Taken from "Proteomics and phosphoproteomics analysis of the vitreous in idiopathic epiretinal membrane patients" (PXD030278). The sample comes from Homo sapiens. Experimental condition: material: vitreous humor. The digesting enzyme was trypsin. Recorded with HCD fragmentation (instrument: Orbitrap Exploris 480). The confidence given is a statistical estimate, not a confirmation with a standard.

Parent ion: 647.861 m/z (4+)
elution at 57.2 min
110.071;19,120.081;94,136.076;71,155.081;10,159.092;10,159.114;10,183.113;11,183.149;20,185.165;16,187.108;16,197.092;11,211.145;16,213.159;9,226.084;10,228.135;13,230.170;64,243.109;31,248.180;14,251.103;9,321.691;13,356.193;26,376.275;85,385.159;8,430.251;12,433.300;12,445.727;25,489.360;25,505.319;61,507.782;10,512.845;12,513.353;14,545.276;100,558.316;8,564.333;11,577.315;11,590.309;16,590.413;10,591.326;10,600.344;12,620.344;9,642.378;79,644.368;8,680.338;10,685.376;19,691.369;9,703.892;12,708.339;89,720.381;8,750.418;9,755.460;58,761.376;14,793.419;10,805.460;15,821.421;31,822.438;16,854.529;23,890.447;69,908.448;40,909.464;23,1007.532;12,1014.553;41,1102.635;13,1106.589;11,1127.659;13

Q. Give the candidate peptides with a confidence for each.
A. (+229.16)-AEDYLSVVLNQLC(+57.02)VLHEK(+229.16)
Confidence: 99%

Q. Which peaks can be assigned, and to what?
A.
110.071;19 imm(H),120.081;94 ?,136.076;71 imm(Y),155.081;10 ?,159.092;10 ?,159.114;10 internal SV-CO,183.113;11 ?,183.149;20 ?,185.165;16 internal VL-CO,187.108;16 internal SV,197.092;11 ?,211.145;16 ?,213.159;9 internal VL,226.084;10 ?,228.135;13 internal LN,230.170;64 whole tag,243.109;31 internal NQ,248.180;14 ?,251.103;9 ?,321.691;13 y3(2+),356.193;26 internal LNQ,376.275;85 y1,385.159;8 ?,430.251;12 b2,433.300;12 ?,445.727;25 ?,489.360;25 ?,505.319;61 y2,507.782;10 y6(2+),512.845;12 ?,513.353;14 ?,545.276;100 b3,558.316;8 ?,564.333;11 y7(2+),577.315;11 ?,590.309;16 ?,590.413;10 ?,591.326;10 ?,600.344;12 ?,620.344;9 ?,642.378;79 y3,644.368;8 ?,680.338;10 ?,685.376;19 y9(2+),691.369;9 ?,703.892;12 ?,708.339;89 b4,720.381;8 ?,750.418;9 ?,755.460;58 y4,761.376;14 ?,793.419;10 ?,805.460;15 ?,821.421;31 b5,822.438;16 ?,854.529;23 y5,890.447;69 b6-H2O,908.448;40 b6,909.464;23 ?,1007.532;12 b7,1014.553;41 y6,1102.635;13 ?,1106.589;11 b8,1127.659;13 y7

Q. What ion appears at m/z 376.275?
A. At m/z 376.275: y1, corresponding to the last residue (K), charge 1+.

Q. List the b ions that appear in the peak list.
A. b2, b3, b4, b5, b6, b7 and b8.

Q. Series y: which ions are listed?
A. y1, y2, y3, y4, y5, y6, y7 and y9.

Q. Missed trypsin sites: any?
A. Count: 0.